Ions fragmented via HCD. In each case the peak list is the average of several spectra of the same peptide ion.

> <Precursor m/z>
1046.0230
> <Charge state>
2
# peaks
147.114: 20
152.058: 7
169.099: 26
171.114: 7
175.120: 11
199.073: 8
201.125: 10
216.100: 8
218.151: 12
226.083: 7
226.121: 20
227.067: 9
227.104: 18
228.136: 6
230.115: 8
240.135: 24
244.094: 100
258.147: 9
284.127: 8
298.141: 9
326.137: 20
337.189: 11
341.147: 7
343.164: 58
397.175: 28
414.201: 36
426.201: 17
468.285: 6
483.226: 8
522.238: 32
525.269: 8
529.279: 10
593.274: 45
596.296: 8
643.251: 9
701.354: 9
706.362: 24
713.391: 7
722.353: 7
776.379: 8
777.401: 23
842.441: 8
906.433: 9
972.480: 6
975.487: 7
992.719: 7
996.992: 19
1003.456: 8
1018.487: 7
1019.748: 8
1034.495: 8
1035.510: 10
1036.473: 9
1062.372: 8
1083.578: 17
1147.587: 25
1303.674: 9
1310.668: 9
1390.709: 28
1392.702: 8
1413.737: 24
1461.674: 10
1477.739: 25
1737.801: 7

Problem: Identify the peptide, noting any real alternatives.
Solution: DQVASLSSGVIQEALANNM[Oxidation]K
Conf.: high, 99%

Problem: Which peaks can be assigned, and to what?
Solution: 147.114 (y1), 522.238 (y4), 593.274 (y5), 706.362 (y6), 777.401 (y7), 906.433 (y8), 1034.495 (y9), 1147.587 (y10), 1303.674 (y12), 1390.709 (y13), 1477.739 (y14), 244.094 (b2), 343.164 (b3), 414.201 (b4), 701.354 (b7), 529.279 (y5-CH4SO), 713.391 (y7-CH4SO), 842.441 (y8-CH4SO), 1083.578 (y10-CH4SO), 1413.737 (y14-CH4SO), 226.083 (b2-H2O), 227.067 (b2-NH3), 326.137 (b3-NH3), 397.175 (b4-NH3), 483.226 (b5-H2O), 216.100 (a2), 171.114 (internal VA), 201.125 (internal SL), 228.136 (internal QV), 240.135 (internal VAS-H2O), 258.147 (internal VAS), 1035.510 (y9 isotope)

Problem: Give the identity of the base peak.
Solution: m/z 244.094 = b2; the first 2 residues (DQ), charge 1+.